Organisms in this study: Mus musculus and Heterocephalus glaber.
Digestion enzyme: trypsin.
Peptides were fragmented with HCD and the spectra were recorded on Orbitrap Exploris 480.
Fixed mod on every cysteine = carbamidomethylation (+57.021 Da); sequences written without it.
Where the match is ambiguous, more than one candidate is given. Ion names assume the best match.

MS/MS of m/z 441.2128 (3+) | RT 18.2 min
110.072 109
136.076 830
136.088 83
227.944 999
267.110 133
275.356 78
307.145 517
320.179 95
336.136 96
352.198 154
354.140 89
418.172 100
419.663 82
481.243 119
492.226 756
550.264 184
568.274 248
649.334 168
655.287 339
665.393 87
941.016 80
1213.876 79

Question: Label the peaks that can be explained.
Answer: 136.076 (imm Y), 492.226 (y4), 307.145 (y2), 655.287 (y5), 568.274 (b5), 550.264 (b5-H2O), 649.334 (b6-H2O), 352.198 (b3), 267.110 (HE internal), 481.243 (b4), 110.072 (imm H), 354.140 (HES internal)

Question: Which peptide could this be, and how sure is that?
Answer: TLHESVYGQCK
Reliability: 99%

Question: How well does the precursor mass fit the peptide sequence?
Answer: Calculated m/z: 441.2117; error: +2.5 ppm.

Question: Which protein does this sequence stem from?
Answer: Fetuin-B (Fetub, G5BT88, Heterocephalus glaber), residues 110 to 120.

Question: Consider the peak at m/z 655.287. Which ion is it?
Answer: m/z 655.287, ion y5, the last 5 residues (YGQCK), charge 1+.

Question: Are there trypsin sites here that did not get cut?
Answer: None were missed.